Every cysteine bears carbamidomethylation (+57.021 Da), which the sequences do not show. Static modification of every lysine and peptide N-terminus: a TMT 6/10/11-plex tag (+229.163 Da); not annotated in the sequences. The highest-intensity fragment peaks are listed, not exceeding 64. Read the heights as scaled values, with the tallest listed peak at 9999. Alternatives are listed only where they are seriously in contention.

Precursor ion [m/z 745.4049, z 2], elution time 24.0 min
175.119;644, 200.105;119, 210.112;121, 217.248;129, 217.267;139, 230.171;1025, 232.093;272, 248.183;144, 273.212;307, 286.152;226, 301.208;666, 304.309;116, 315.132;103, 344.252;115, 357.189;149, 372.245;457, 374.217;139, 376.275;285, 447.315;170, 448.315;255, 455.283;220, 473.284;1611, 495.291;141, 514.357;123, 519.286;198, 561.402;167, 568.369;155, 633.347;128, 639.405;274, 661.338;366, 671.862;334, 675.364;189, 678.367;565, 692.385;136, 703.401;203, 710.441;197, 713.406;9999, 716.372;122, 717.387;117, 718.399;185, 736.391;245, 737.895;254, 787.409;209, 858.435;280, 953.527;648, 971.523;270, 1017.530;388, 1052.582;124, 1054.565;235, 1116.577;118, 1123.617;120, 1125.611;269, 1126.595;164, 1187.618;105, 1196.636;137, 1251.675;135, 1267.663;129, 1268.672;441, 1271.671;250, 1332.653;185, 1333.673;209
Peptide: AAM(+15.99)LAAQDVAQR [0.99]
Molecular formula: C59[13C]4H109N18[15N]O20S; Monoisotopic mass: 1488.7922 Da; Error: +2.1 ppm; Share of listed intensity explained: 74%; Backbone bonds with an ion: 10 of 11; Source protein: Small ribosomal subunit protein uS11 (Rps14, P13471); Protein's organism: Rattus norvegicus; Observed mass: 1488.795 Da
Annotated peaks: 175.12 [y1], 230.17 [whole tag], 273.21 [a1], 286.15 [y2-NH3], 301.21 [b1], 315.13 [internal AQD], 344.25 [a2], 357.19 [y3-NH3], 372.25 [b2], 374.22 [y3], 455.28 [b3-CH4SO], 473.28 [y4], 519.29 [b3], 568.37 [b4-CH4SO], 639.41 [b5-CH4SO], 703.40 [b5], 710.44 [b6-CH4SO], 713.41 [prec-CH4SO^2], 716.37 [y6], 736.39 [prec-H2O^2], 787.41 [y7], 858.44 [y8], 953.53 [y9-H2O], 971.52 [y9], 1017.53 [b8], 1054.57 [y10-CH4SO], 1116.58 [b9], 1187.62 [b10]

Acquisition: Species sampled: Rattus norvegicus. Sample details: material: adenohypophysis; multiplexed conditions: negative control and GnRH (gonadorelin) treated. Peptides were produced with trypsin as the protease. Instrument: Q Exactive HF; fragmentation: HCD.